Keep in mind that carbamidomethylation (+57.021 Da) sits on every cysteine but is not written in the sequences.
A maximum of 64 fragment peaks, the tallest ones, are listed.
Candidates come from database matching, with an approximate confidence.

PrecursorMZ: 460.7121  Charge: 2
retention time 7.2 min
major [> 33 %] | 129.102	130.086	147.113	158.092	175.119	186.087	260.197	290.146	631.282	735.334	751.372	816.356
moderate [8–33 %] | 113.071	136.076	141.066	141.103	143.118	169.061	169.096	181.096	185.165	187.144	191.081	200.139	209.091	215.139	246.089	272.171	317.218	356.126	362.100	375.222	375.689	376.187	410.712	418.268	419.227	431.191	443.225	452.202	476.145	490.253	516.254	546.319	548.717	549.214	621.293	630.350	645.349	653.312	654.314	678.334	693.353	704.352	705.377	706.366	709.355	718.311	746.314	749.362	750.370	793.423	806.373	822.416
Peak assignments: 129.102: y(1)-H2O; 130.086: y(1)-NH3; 147.113: y(1); 158.092: a(2); 169.061: b(2)-NH3; 186.087: b(2); 260.197: y(2); 362.100: MDD internal; 375.222: y(3); 452.202: prec-NH3^2+; 476.145: NMDD internal; 490.253: y(4); 621.293: y(5); 718.311: y(6)-NH3; 735.334: y(6); 806.373: y(7)
Proposed peptides: {"NANMDDIK": "99%"}
PTMs: none | Theoretical neutral mass: 919.4069 Da | Error: +2.9 ppm | Share of listed intensity explained: 39% | Cleavages seen: 7 of 7 | Observed mass: 919.410 Da | Order not shown by the fragments: none

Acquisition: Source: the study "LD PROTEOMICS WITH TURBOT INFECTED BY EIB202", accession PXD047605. The biological material was derived from Scophthalmus maximus. The sample: material: liver lipid droplets; time: 48 hours post-injection; treatment: PBS injection (control). Cleavage enzyme: trypsin. Run on Q Exactive HF, fragmented with HCD.